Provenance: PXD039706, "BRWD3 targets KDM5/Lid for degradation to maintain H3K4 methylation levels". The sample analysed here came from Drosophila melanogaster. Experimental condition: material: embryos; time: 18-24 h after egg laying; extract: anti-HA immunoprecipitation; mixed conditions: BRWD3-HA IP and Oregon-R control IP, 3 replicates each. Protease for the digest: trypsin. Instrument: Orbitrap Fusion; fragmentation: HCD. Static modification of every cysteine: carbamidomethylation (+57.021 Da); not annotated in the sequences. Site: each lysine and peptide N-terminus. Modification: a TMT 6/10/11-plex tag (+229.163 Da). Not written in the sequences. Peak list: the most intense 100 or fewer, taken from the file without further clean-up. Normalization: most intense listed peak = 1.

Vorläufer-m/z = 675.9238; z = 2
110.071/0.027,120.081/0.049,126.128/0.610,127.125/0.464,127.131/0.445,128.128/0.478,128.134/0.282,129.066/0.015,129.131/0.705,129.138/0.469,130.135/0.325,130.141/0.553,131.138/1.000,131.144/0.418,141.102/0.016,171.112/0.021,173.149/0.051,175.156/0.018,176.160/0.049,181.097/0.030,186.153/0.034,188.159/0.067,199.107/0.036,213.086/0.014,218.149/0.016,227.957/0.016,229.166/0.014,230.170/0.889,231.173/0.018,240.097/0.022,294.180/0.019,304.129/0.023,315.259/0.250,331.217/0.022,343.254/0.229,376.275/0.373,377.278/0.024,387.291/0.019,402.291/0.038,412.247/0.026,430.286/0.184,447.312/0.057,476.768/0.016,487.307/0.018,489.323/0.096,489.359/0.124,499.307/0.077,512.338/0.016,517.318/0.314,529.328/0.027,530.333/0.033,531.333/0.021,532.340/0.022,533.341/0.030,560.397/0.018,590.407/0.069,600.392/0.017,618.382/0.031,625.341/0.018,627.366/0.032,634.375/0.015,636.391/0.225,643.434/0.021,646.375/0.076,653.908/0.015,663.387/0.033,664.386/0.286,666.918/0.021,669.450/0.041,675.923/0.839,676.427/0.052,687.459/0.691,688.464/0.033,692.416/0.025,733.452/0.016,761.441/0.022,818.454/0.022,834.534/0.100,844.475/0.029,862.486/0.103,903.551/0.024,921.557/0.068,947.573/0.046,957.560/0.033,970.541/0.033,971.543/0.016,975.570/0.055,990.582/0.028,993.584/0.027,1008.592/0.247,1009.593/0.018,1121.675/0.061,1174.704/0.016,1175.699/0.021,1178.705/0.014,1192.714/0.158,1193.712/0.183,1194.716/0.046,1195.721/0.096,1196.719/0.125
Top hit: ISSFPTIK
Match confidence: 99%
Lower-ranked matches: none in contention
Calculated mass: 1349.8324 Da
Bond coverage: 7 of 7
Observed mass: 1349.833 Da
Order taken from the database: none
Assigned peaks: 120.08 immonium F, 126.13 reporter, 127.13 reporter, 127.13 reporter, 128.13 reporter, 128.13 reporter, 129.13 reporter, 129.14 reporter, 130.14 reporter, 130.14 reporter, 131.14 reporter, 131.14 reporter, 171.11 internal PT-CO, 181.10 internal PT-H2O, 199.11 internal PT, 230.17 cleaved tag, 231.17 cleaved tag M+1, 315.26 a1+, 343.25 b1+, 376.28 y1+, 377.28 y1+ M+1, 402.29 a2+, 430.29 b2+, 489.32 a3+, 489.36 y2+, 499.31 b3-H2O+, 517.32 b3+, 590.41 y3+, 636.39 a4+, 646.38 b4-H2O+, 664.39 b4+, 666.92 parent-H2O++, 669.45 y4-H2O+, 675.92 parent++, 676.43 parent++ M+1, 687.46 y4+, 688.46 y4+ M+1, 761.44 b5+, 834.53 y5+, 844.48 b6-H2O+, 862.49 b6+, 903.55 y6-H2O+, 921.56 y6+, 947.57 a7+, 957.56 b7-H2O+, 975.57 b7+, 990.58 y7-H2O+, 1008.59 y7+, 1009.59 y7+ M+1